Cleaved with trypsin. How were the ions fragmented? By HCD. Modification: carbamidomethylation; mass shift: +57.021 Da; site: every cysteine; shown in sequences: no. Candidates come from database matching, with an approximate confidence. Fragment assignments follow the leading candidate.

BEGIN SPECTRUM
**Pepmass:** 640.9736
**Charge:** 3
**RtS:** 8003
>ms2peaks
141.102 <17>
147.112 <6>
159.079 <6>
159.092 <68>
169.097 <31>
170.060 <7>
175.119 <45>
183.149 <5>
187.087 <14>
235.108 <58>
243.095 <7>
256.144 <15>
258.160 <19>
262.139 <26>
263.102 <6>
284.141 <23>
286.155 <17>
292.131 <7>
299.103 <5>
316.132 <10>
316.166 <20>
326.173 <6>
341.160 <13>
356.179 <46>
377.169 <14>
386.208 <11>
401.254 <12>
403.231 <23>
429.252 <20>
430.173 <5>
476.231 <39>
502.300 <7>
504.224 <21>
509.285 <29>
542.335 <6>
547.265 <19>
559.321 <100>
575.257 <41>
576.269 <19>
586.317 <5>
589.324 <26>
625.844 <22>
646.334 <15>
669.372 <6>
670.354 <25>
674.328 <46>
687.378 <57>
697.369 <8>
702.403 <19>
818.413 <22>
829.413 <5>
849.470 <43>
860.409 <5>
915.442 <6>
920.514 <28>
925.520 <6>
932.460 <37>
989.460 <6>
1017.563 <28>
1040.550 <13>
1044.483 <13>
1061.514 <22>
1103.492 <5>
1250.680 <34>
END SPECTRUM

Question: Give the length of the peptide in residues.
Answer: Its length is 16 residues.

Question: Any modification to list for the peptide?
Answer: Nope.

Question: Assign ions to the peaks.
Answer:
y1 +R 175.119
y3 +LD 403.231
y4 +V 502.300
y5 +G 559.321
y6 +Q 687.378
y7 +M 818.413
y8 +N 932.460
y9 +E 1061.514
b2 +PW 284.141
b3 +G 341.160
b4 +Y 504.224
b5 +A 575.257
b6 +V 674.328
b7 +W 860.409
b8 +E 989.460
b9 +N 1103.492
y3-NH3 386.208
y6-H2O 669.372
y6-NH3 670.354
y8-NH3 915.442
y9-NH3 1044.483
a2 256.144
a4 476.231
a5 547.265
a6 646.334
int YA 235.108
int VW-CO 258.160
int VW 286.155
int GYA 292.131
int WE 316.132
int WEN 430.173
W immonium 159.092

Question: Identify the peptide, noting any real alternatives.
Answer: PWGYAVWENMQGVLDR
ID confidence: near certain, 99%

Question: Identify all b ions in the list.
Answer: b2, b3, b4, b5, b6, b7, b8 and b9.

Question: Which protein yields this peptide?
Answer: Proline--tRNA ligase (proS, Q6MIW2, Bdellovibrio bacteriovorus), residues 41 to 56.

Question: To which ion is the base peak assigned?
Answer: m/z 559.321 is y5: the last 5 residues (GVLDR), charge 1+.

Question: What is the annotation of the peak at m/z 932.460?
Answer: m/z 932.460 corresponds to y8, i.e. the last 8 residues (NMQGVLDR), charge 1+.